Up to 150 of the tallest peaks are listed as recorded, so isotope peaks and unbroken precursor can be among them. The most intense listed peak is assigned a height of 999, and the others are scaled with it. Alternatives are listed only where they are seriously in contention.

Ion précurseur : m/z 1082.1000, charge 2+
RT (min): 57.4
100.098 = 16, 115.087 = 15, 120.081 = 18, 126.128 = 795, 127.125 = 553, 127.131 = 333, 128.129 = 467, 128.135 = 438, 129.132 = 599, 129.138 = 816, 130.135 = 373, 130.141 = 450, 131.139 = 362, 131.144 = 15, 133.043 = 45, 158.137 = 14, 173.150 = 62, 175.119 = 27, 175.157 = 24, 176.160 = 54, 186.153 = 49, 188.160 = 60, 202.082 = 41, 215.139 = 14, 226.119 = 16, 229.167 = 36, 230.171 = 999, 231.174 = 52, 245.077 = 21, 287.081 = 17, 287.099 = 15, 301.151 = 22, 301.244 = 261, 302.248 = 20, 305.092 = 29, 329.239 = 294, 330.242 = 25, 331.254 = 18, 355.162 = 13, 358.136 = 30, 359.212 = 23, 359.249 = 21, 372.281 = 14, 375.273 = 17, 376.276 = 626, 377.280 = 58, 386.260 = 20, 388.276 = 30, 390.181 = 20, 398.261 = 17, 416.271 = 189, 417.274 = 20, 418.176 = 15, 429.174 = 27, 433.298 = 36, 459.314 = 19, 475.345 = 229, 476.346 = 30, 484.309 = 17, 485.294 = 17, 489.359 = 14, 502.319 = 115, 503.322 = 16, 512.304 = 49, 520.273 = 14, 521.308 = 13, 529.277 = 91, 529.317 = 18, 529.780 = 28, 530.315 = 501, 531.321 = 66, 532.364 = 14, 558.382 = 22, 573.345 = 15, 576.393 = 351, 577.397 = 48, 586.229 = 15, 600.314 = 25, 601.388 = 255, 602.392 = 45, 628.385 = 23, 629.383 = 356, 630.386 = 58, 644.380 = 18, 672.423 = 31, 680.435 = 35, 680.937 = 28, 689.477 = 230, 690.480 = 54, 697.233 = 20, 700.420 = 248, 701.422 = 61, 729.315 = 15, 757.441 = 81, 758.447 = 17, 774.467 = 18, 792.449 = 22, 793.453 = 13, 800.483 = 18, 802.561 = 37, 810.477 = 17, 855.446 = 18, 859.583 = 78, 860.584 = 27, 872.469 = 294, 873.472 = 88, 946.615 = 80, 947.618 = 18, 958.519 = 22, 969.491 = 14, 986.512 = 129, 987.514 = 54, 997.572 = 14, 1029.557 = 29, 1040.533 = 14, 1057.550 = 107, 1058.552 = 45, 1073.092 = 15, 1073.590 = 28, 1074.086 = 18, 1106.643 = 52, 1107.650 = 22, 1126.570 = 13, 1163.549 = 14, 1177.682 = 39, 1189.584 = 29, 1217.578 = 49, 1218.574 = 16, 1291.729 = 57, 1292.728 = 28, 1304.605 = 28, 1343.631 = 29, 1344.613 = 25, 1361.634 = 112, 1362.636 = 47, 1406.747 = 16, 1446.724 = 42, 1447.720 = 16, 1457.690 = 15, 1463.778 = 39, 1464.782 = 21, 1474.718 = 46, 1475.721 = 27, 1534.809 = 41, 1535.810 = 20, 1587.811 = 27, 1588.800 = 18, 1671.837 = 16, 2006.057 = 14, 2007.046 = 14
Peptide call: [TMT6plex]-VSNVAGDNAC[Carbamidomethyl]SGILTVK[TMT6plex]
Match probability: 99%
Other candidates: none found
Chemical formula: C86[13C]8H161N23[15N]2O30S
Monoisotopic mass: 2162.1771 Da
Mass error: +3.9 ppm
Species: Mus musculus
Neutral mass: 2162.185 Da
Residues the ladder does not order: none
Marked peaks:
* 126.13 = reporter ion
* 127.13 = reporter ion
* 127.13 = reporter ion
* 128.13 = reporter ion
* 128.14 = reporter ion
* 129.13 = reporter ion
* 129.14 = reporter ion
* 130.14 = reporter ion
* 130.14 = reporter ion
* 131.14 = reporter ion
* 131.14 = reporter ion
* 133.04 = imm C(cam)
* 202.08 = int. SN
* 215.14 = int. LT
* 230.17 = intact tag
* 231.17 = intact tag isotope
* 287.08 = int. C[Carbamidomethyl]SG-H2O
* 287.10 = int. GDN
* 301.15 = int. SNV
* 301.24 = a1
* 302.25 = a1 isotope
* 305.09 = int. C[Carbamidomethyl]SG
* 329.24 = b1
* 330.24 = b1 isotope
* 358.14 = int. AGDN
* 359.25 = y1-NH3
* 376.28 = y1
* 377.28 = y1 isotope
* 388.28 = a2
* 398.26 = b2-H2O
* 416.27 = b2
* 417.27 = b2 isotope
* 418.18 = int. C[Carbamidomethyl]SGI
* 475.35 = y2
* 476.35 = y2 isotope
* 502.32 = a3
* 503.32 = a3 isotope
* 512.30 = b3-H2O
* 530.32 = b3
* 531.32 = b3 isotope
* 558.38 = y3-H2O
* 576.39 = y3
* 577.40 = y3 isotope
* 601.39 = a4
* 602.39 = a4 isotope
* 629.38 = b4
* 630.39 = b4 isotope
* 672.42 = a5
* 689.48 = y4
* 690.48 = y4 isotope
* 700.42 = b5
* 701.42 = b5 isotope
* 757.44 = b6
* 758.45 = b6 isotope
* 802.56 = y5
* 855.45 = b7-NH3
* 859.58 = y6
* 860.58 = y6 isotope
* 872.47 = b7
* 873.47 = b7 isotope
* 946.62 = y7
* 947.62 = y7 isotope
* 958.52 = a8
* 969.49 = b8-NH3
* 986.51 = b8
* 987.51 = b8 isotope
* 1029.56 = a9
* 1057.55 = b9
* 1058.55 = b9 isotope
* 1073.09 = parent-H2O++
* 1073.59 = parent-NH3++
* 1074.09 = parent-NH3++ isotope
* 1106.64 = y8
* 1107.65 = y8 isotope
* 1177.68 = y9
* 1189.58 = a10
* 1217.58 = b10
* 1218.57 = b10 isotope
* 1291.73 = y10
* 1292.73 = y10 isotope
* 1304.61 = b11
* 1343.63 = b12-H2O
* 1344.61 = b12-NH3
* 1361.63 = b12
* 1362.64 = b12 isotope
* 1406.75 = y11
* 1446.72 = a13
* 1447.72 = a13 isotope
* 1457.69 = b13-NH3
* 1463.78 = y12
* 1464.78 = y12 isotope
* 1474.72 = b13
* 1475.72 = b13 isotope
* 1534.81 = y13
* 1535.81 = y13 isotope
* 1587.81 = b14
* 1671.84 = b15-NH3

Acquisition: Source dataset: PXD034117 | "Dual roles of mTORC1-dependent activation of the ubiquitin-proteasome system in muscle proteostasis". Organism: Mus musculus. The sample: material: skeletal muscle. Protease: trypsin. Acquisition was done on Q Exactive HF.